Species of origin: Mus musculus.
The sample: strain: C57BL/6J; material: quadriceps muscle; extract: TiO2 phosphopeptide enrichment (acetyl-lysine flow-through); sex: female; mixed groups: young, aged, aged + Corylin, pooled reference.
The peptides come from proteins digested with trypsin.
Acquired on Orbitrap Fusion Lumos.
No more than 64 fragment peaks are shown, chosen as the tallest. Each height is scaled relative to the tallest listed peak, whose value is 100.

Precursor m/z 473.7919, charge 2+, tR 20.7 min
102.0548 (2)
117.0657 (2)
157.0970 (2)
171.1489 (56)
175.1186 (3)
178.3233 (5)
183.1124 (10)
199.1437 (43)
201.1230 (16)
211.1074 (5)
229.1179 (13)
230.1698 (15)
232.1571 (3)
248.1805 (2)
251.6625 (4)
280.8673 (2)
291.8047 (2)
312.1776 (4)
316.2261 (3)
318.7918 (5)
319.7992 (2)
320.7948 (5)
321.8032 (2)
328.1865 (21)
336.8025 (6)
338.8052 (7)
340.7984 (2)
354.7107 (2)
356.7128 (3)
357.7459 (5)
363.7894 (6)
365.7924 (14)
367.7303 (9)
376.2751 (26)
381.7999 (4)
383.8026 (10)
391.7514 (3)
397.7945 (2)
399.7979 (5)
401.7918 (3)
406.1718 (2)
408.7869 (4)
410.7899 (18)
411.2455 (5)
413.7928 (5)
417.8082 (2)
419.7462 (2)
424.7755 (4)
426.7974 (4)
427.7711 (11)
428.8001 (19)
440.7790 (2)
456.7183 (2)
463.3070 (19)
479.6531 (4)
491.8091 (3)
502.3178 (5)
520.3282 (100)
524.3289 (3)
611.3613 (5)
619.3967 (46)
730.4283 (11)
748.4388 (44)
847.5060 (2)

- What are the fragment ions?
  376.2751 [y1], 463.3070 [y2], 520.3282 [y3], 619.3967 [y4], 748.4388 [y5], 847.5060 [y6], 199.1437 [b2], 328.1865 [b3], 502.3178 [y3-H2O], 730.4283 [y5-H2O], 171.1489 [a2], 157.0970 [int VG], 201.1230 [int VE-CO], 211.1074 [int VE-H2O], 229.1179 [int VE], 102.0548 [E immonium], 230.1698 [tag ion]

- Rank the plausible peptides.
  {"VVEVGSK(+229.16)": 0.99}

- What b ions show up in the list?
  b2 and b3.

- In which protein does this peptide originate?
  Pyruvate kinase PKM (Pkm, P52480), residues 167 to 173.

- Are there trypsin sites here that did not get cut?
  None.